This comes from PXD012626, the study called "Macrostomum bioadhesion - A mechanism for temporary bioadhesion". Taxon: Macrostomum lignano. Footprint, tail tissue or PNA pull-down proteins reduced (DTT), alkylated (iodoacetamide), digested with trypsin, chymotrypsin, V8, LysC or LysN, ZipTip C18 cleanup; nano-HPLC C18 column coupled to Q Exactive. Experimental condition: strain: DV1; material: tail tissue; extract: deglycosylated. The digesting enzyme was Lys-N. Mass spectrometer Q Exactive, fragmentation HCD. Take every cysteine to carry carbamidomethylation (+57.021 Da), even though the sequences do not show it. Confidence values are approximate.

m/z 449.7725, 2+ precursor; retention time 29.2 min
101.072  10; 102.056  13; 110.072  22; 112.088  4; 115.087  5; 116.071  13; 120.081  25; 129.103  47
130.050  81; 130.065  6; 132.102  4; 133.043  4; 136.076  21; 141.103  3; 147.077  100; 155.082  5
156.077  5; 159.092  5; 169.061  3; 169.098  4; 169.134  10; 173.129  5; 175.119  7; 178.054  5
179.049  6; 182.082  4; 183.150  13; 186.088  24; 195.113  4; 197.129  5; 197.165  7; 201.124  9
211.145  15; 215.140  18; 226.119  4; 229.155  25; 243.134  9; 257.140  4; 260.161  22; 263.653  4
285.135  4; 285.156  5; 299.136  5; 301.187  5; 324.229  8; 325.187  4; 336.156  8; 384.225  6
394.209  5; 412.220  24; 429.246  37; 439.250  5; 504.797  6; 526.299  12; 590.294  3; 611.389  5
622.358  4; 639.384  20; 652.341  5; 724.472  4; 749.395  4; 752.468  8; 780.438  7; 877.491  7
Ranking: {"KVSNPLIQ": "99%"}
Molecular formula: C40H71N11O12
Theoretical neutral mass: 897.5284 Da
Error: +2.3 ppm
Bonds covered: 4 of 7
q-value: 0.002
Termini: one end was not made by the enzyme
Fragment matches: Q immonium 101.072; y1-NH3+ 130.050; y1+ 147.077; b2-NH3+ 211.145; y2-NH3+ 243.134; y2+ 260.161; b5++ 263.653; internal SNP 299.136; internal PLI 324.229; internal NPL 325.187; b4-NH3+ 412.220; b4+ 429.246; b5+ 526.299; a6+ 611.389; b6-NH3+ 622.358; b6+ 639.384; a7+ 724.472; b7+ 752.468